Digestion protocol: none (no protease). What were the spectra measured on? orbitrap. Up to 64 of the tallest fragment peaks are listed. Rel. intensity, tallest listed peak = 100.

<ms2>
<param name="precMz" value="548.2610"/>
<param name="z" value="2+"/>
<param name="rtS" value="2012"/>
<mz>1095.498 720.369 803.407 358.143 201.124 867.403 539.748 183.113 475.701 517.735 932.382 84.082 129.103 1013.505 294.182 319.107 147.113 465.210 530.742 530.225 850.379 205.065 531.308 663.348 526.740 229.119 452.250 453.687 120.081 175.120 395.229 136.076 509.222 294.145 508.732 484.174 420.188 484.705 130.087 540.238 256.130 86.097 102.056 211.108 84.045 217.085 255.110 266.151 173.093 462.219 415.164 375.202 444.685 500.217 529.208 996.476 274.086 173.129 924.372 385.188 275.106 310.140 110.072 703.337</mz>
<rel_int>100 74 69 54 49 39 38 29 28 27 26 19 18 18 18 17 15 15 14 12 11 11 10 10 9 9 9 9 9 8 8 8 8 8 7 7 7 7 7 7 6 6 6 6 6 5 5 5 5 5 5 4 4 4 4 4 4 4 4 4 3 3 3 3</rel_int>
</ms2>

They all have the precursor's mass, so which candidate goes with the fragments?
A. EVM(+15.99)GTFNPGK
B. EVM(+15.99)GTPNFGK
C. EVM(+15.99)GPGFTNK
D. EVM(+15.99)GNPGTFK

EVM(+15.99)GNPGTFK, labeled D. Looking at matched b and y ions, we get 5 for A, 5 for B, 6 for C and 8 for D.

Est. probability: 0.99
What each peak is: 147.113 y1, 294.182 y2, 395.229 y3, 452.250 y4, 663.348 y6, 720.369 y7, 867.403 y8, 229.119 b2, 129.103 y1-18, 130.087 y1-17, 266.151 y5-18(2+), 703.337 y7-17, 803.407 y8-64, 850.379 y8-17, 211.108 b2-18, 358.143 b3-18, 415.164 b4-18, 529.208 b5-18, 932.382 b9-17, 102.056 a1, 201.124 a2, 539.748 precursor-17(2+), 205.065 int. M(+15.99)G, 256.130 int. PGT, 319.107 int. M(+15.99)GN, 84.045 imm(E-18), 84.082 imm(K-17), 120.081 imm(F)